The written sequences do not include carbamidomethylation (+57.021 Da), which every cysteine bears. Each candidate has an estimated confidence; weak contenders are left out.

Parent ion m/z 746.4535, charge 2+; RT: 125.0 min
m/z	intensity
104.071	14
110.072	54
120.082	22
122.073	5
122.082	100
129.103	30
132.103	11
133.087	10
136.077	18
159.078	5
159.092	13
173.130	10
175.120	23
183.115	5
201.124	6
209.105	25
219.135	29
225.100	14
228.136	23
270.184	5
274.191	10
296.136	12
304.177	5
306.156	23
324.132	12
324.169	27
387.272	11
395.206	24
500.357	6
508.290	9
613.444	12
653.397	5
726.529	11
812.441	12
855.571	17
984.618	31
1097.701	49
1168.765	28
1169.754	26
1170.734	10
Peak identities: {"175.120": "y_1 +R", "274.191": "y_2 +V", "387.272": "y_3 +L", "500.357": "y_4 +L", "613.444": "y_5 +L", "726.529": "y_6 +L", "855.571": "y_7 +E", "984.618": "y_8 +E", "1097.701": "y_9 +L", "653.397": "y_11^2+ +HA", "324.169": "b_3 +VSH", "395.206": "b_4 +A", "508.290": "b_5 +L", "306.156": "b_3-18", "209.105": "internal HA", "225.100": "internal SH", "296.136": "internal SHA", "110.072": "imm(H)"}
Ranked matches: {"VSHALEELLLLVR": "99%"}
Modified residues: none
Molecular formula: C68H118N18O19
Share of listed intensity explained: 48%
Protein match: Talin, putative (IscW_ISCW023338, B7QM86)
Protein's organism: Ixodes scapularis
Residues whose order the peaks leave open: V1-S2

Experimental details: Organisms in this study: Ixodes scapularis and Oryctolagus cuniculus. The sample: extract: urea protein extract, trypsin digest. Peptides were generated by digestion with trypsin. Note that the instrument was Q Exactive HF.